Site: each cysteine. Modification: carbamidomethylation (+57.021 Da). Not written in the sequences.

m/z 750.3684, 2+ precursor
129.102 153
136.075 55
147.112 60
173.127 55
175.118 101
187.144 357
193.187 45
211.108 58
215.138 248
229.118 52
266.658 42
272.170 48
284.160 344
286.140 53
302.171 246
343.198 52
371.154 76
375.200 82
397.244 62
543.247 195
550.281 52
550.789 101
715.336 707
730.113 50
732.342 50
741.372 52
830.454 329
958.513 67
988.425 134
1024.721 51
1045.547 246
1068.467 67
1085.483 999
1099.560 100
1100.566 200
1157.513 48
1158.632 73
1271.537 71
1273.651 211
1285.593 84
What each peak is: 175.118: y1+, 187.144: a2+, 215.138: b2+, 284.160: b3-H2O+, 302.171: b3+, 371.154: internal-PGTD, 375.200: y3+, 397.244: b4-H2O+, 543.247: y10++, 715.336: y6+, 741.372: precursor-H2O++, 988.425: y9+, 1068.467: y10-NH3+, 1085.483: y10+, 1285.593: y12+
Peptide matches:
1. TISLPGTDPQDAER, 0.99
Precursor error: -2.7 ppm; Share of listed intensity explained: 62%; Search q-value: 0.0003; Source protein: Transmembrane protein 115 (TMEM115, Q12893); Residues: 269-282; Organism: Homo sapiens; Termini: one end was not made by the enzyme

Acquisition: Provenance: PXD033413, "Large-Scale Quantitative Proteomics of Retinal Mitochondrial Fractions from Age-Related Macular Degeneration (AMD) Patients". The sample derives from Homo sapiens. Recorded for this sample: material: retinal pigment epithelium, organelle-enriched fraction; clinical group: early AMD (Minnesota Grading System stage 2). The digestion used trypsin. Acquisition instrument: Orbitrap Fusion Lumos.